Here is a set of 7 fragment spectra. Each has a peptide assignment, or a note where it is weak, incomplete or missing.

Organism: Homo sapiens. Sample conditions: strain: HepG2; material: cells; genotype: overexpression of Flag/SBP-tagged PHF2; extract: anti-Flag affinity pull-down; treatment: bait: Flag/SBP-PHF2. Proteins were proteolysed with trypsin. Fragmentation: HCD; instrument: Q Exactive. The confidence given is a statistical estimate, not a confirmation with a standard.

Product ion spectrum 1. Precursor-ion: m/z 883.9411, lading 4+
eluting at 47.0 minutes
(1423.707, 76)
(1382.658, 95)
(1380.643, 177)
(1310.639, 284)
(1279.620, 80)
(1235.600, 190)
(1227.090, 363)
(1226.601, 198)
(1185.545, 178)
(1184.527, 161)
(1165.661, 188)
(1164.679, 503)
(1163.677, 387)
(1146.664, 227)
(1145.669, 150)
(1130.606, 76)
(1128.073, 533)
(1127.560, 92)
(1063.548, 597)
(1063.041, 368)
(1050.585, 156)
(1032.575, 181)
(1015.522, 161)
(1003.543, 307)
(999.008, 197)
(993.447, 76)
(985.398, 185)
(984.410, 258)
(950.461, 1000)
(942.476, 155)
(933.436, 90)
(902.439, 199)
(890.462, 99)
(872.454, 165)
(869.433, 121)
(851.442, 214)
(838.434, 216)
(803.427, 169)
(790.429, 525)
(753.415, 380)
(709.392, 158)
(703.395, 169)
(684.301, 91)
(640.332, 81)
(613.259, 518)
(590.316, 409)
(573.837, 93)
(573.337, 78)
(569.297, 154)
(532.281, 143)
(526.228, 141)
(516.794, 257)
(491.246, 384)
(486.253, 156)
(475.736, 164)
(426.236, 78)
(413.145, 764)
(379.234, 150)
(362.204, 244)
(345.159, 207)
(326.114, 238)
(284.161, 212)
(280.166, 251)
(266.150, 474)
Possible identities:
#1 KELDGFLSILC[Carbamidomethyl]NNLHELQEN[Deamidated]TIC[Carbamidomethyl]SLVESQK - 95%
Assigned peaks: 362.204 y3 | 491.246 y4 | 590.316 y5 | 703.395 y6 | 790.429 y7 | 950.461 y8 | 475.736 y8++ | 1063.548 y9 | 532.281 y9++ | 1279.620 y11 | 486.253 b4 | 803.427 b7 | 890.462 b8 | 1003.543 b9 | 942.476 b16++ | 999.008 b17++ | 1063.041 b18++ | 1127.560 b19++ | 1235.600 b21++ | 933.436 y8-NH3 | 872.454 b8-H2O | 869.433 b15-NH3++ | 1226.601 b21-H2O++ | 1227.090 b21-NH3++

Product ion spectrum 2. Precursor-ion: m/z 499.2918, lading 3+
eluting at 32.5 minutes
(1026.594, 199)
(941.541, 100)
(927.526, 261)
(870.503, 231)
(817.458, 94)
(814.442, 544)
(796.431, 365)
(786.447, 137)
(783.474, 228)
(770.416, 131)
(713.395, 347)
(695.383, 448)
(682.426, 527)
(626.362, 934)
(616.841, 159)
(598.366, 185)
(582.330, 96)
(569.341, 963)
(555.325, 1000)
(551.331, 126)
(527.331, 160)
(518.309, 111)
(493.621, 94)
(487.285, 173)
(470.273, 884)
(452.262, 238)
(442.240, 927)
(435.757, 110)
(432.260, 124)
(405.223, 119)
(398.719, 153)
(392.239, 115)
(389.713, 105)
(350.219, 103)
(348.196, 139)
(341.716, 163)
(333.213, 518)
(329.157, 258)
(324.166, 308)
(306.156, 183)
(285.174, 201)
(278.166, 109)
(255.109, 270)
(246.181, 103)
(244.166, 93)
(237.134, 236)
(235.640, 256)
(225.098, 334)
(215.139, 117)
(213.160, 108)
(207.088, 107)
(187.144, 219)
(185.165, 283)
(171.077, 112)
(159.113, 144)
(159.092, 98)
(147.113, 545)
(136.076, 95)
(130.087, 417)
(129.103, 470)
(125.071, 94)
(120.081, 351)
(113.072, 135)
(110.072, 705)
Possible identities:
#1 [Carbamidomethyl]-DRLLASTLVHSVK - 50%
#2 D[Carbamidomethyl]RLLASTLVHSVK - 20%
Same sequence; the site is what is uncertain.
Assigned peaks (first sequence): 147.113 y1 | 246.181 y2 | 333.213 y3 | 470.273 y4 | 235.640 y4++ | 569.341 y5 | 285.174 y5++ | 682.426 y6 | 341.716 y6++ | 783.474 y7 | 392.239 y7++ | 870.503 y8 | 435.757 y8++ | 941.541 y9 | 329.157 b2 | 442.240 b3 | 555.325 b4 | 278.166 b4++ | 626.362 b5 | 713.395 b6 | 814.442 b7 | 927.526 b8 | 1026.594 b9 | 582.330 b10++ | 129.103 y1-H2O | 130.087 y1-NH3 | 452.262 y4-H2O | 551.331 y5-H2O | 695.383 b6-H2O | 348.196 b6-H2O++ | 796.431 b7-H2O | 398.719 b7-H2O++ | 616.841 b11-H2O++ | 527.331 a4 | 598.366 a5 | 786.447 a7 | 493.621 p-NH3+++ | 185.165 internal LV-CO | 187.144 internal TL-CO | 207.088 internal HS-H2O | 213.160 internal LV | 215.139 internal TL | 225.098 internal HS | 237.134 internal VH | 306.156 internal VHS-H2O | 324.166 internal VHS | 350.219 internal LVH | 110.072 imm. H

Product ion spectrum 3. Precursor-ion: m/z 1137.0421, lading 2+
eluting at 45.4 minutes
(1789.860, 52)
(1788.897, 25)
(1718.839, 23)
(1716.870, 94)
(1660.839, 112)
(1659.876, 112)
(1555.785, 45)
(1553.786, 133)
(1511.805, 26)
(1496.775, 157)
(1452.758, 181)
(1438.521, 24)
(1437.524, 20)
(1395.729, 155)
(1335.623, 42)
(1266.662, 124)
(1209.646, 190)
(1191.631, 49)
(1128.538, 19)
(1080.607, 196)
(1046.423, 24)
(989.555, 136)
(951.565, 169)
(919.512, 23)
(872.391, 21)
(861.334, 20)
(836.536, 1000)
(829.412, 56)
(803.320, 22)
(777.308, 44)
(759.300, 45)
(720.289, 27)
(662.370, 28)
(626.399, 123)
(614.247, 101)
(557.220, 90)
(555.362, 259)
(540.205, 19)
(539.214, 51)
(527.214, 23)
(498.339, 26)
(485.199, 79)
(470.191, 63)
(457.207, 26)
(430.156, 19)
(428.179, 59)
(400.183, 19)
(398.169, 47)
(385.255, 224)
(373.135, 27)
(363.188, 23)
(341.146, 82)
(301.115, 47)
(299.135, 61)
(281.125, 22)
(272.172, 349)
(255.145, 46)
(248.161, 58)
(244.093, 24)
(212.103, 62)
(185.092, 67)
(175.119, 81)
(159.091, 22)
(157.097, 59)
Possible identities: no peptide assigned

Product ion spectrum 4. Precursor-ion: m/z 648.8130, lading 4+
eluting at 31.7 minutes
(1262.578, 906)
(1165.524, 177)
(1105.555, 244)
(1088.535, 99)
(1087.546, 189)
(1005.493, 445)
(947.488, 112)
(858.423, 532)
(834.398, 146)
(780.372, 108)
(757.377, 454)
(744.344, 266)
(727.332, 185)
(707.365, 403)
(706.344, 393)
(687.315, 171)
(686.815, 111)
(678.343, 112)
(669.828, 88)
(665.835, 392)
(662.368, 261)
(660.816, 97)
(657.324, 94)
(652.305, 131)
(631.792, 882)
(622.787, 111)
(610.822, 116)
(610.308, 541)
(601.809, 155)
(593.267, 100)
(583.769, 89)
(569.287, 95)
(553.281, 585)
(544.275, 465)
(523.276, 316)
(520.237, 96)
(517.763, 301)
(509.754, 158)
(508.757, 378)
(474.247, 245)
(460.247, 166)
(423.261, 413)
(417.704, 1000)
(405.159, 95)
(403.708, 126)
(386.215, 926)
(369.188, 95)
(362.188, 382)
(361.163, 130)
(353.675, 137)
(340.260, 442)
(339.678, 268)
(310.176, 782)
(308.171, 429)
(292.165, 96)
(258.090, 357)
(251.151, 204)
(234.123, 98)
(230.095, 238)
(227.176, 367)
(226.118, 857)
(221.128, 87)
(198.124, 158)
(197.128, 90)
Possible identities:
#1 LH[Carbamidomethyl]NFHQLSAPQPC[Carbamidomethyl]FTFSHPNR - 35%
#2 LHNFH[Carbamidomethyl]QLSAPQPC[Carbamidomethyl]FTFSHPNR - 20%
#3 [Carbamidomethyl]-LHNFHQLSAPQPC[Carbamidomethyl]FTFSHPNR - 15%
Same sequence; the site is what is uncertain.
Assigned peaks (first sequence): 386.215 y3 | 523.276 y4 | 610.308 y5 | 757.377 y6 | 858.423 y7 | 1005.493 y8 | 1165.524 y9 | 1262.578 y10 | 631.792 y10++ | 744.344 y12++ | 308.171 b2 | 569.287 b4 | 706.344 b5 | 353.675 b5++ | 834.398 b6 | 417.704 b6++ | 947.488 b7 | 474.247 b7++ | 517.763 b8++ | 1105.555 b9 | 553.281 b9++ | 369.188 b9+++ | 601.809 b10++ | 665.835 b11++ | 622.787 y10-H2O++ | 686.815 y11-H2O++ | 508.757 b8-H2O++ | 1087.546 b9-H2O | 1088.535 b9-NH3 | 544.275 b9-H2O++ | 657.324 b11-NH3++ | 198.124 internal PQ-CO | 226.118 internal PQ | 230.095 internal PC[Carbamidomethyl]-CO | 258.090 internal PC[Carbamidomethyl] | 405.159 internal PC[Carbamidomethyl]F | 687.315 y11-H2O++ 13C

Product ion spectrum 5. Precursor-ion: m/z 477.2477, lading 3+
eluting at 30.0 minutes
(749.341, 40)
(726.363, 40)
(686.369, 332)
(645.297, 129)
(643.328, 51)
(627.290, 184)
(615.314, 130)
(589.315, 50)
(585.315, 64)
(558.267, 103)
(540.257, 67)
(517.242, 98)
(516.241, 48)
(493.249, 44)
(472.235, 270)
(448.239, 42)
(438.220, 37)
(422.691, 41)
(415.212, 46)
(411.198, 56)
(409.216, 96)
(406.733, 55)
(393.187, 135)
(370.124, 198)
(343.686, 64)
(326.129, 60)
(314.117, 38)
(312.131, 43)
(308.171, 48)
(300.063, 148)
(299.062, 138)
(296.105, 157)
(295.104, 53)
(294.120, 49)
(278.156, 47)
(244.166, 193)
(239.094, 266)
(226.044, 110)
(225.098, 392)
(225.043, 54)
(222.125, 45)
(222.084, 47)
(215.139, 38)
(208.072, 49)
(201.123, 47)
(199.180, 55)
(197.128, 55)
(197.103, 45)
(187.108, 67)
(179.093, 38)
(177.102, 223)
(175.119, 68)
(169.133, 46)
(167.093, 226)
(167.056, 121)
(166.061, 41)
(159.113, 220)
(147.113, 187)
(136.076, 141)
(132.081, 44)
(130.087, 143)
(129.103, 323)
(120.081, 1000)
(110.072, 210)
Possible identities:
#1 SHSVFSVTIH[Carbamidomethyl]MK - 75%
Assigned peaks: 147.113 y1 | 278.156 y2 | 472.235 y3 | 585.315 y4 | 686.369 y5 | 343.686 y5++ | 448.239 y11+++ | 225.098 b2 | 312.131 b3 | 411.198 b4 | 558.267 b5 | 645.297 b6 | 129.103 y1-H2O | 130.087 y1-NH3 | 294.120 b3-H2O | 393.187 b4-H2O | 540.257 b5-H2O | 627.290 b6-H2O | 726.363 b7-H2O | 197.103 a2 | 159.113 internal SV-CO | 187.108 internal SV | 197.128 internal TI-H2O | 201.123 internal VT | 215.139 internal TI | 308.171 internal IH[Carbamidomethyl] | 326.129 internal H[Carbamidomethyl]M | 409.216 internal TIH[Carbamidomethyl] | 110.072 imm. H | 120.081 imm. F

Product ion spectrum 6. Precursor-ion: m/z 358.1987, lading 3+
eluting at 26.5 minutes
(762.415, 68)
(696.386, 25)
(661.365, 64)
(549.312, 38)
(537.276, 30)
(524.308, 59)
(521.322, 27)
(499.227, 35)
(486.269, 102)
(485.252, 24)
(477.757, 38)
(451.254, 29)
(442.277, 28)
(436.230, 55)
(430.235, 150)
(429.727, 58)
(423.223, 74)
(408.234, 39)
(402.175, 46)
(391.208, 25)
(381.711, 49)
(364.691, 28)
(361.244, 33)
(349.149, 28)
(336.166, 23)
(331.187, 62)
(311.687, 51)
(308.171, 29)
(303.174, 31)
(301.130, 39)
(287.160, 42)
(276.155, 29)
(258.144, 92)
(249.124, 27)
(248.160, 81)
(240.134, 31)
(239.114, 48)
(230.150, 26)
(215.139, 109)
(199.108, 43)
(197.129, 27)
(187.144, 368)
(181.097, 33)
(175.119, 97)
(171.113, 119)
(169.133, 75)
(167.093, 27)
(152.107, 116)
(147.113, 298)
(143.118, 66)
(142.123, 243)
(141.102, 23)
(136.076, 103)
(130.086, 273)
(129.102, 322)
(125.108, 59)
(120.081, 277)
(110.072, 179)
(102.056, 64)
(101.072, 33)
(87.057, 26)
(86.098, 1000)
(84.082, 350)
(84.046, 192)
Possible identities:
#1 TLH[Carbamidomethyl]QIFEK - 75%
Assigned peaks: 147.113 y1 | 276.155 y2 | 423.223 y3 | 429.727 y6++ | 486.269 y7++ | 215.139 b2 | 537.276 b4 | 129.102 y1-H2O | 130.086 y1-NH3 | 258.144 y2-H2O | 477.757 y7-NH3++ | 197.129 b2-H2O | 391.208 b3-H2O | 187.144 a2 | 308.171 internal LH[Carbamidomethyl] | 436.230 internal LH[Carbamidomethyl]Q | 549.312 internal LH[Carbamidomethyl]QI | 84.046 imm. E-H2O | 84.082 imm. K-NH3 | 86.098 imm. L/I | 101.072 imm. Q | 102.056 imm. E | 110.072 imm. H | 120.081 imm. F

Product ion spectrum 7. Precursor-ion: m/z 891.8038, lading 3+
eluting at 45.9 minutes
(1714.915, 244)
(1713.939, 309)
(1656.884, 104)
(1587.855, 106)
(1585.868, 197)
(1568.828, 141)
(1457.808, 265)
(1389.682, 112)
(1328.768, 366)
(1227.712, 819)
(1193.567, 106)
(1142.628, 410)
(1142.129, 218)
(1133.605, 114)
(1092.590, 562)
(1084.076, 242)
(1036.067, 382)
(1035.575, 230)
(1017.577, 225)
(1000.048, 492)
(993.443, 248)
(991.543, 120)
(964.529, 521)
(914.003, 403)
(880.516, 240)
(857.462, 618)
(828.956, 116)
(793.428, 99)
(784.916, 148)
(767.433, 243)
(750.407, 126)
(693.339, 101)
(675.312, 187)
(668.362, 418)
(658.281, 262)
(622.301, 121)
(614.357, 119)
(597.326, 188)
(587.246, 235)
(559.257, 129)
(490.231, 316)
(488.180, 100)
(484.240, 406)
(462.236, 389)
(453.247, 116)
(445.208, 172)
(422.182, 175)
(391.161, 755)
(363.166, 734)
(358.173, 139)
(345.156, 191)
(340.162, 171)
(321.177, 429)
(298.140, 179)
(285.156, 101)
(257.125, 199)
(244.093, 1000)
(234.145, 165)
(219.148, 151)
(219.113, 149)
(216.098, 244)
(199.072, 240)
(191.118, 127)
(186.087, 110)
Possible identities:
#1 N[Deamidated]GAFVNAATLGAQETPLHLVALYSSK - 90%
Assigned peaks: 234.145 y2 | 321.177 y3 | 484.240 y4 | 597.326 y5 | 668.362 y6 | 767.433 y7 | 880.516 y8 | 1017.577 y9 | 1227.712 y11 | 614.357 y11++ | 1328.768 y12 | 1457.808 y13 | 1585.868 y14 | 793.428 y14++ | 1656.884 y15 | 828.956 y15++ | 1713.939 y16 | 857.462 y16++ | 914.003 y17++ | 964.529 y18++ | 1000.048 y19++ | 1035.575 y20++ | 1092.590 y21++ | 1142.129 y22++ | 244.093 b3 | 391.161 b4 | 490.231 b5 | 675.312 b7 | 750.407 y7-NH3 | 1568.828 y14-NH3 | 784.916 y14-NH3++ | 991.543 y19-NH3++ | 1084.076 y21-NH3++ | 1133.605 y22-NH3++ | 587.246 b6-NH3 | 658.281 b7-NH3 | 216.098 a3 | 363.166 a4 | 462.236 a5 | 186.087 internal NA | 191.118 internal AF-CO | 219.113 internal AF | 257.125 internal NAA | 285.156 internal VNA | 358.173 internal NAAT | 1036.067 y20++ 13C | 1142.628 y22++ 13C